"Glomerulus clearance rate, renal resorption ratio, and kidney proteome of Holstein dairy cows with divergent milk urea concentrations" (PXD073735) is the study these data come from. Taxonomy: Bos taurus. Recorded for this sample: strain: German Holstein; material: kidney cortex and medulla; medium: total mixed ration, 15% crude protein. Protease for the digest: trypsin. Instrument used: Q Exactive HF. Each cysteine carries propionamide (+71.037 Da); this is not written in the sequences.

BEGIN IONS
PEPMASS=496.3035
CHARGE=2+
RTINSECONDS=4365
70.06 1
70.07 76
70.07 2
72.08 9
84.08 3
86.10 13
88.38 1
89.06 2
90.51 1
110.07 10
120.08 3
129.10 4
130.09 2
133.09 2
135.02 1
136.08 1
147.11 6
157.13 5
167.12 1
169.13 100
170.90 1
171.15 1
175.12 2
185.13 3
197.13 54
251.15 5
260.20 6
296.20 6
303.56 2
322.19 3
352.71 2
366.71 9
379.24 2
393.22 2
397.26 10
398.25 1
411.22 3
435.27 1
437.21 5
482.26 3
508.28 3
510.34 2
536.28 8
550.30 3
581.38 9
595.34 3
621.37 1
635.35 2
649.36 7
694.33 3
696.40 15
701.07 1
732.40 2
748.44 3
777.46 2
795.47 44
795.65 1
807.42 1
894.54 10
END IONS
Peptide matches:
1) PVVDALHLK (0.90)
Modified residues: none; Calculated monoisotopic mass: 990.5862 Da; Error: +6.3 ppm; Intensity explained: 87%; Bonds covered: 8 of 8; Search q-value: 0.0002; Source protein: N(G),N(G)-dimethylarginine dimethylaminohydrolase 1 (DDAH1, P56965); Position in protein: 167-175; Species: Bos taurus; Order not fixed by the main ion series: none
Matched peaks: Imm-P 70.07, Imm-V 72.08, Imm-K-17 84.08, Imm-L/I 86.10, Imm-H 110.07, y(1)-18 129.10, y(1)-17 130.09, y(1) 147.11, AL-28 internal 157.13, a(2) 169.13, AL internal 185.13, b(2) 197.13, LH internal 251.15, y(2) 260.20, b(3) 296.20, ALH internal 322.19, b(7)^2 366.71, y(3)-18 379.24, y(3) 397.26, b(4) 411.22, ALHL internal 435.27, DALH internal 437.21, b(5) 482.26, y(4) 510.34, y(5) 581.38, b(6) 595.34, y(6) 696.40, b(7) 732.40, y(7)-18 777.46, y(7) 795.47, y(8) 894.54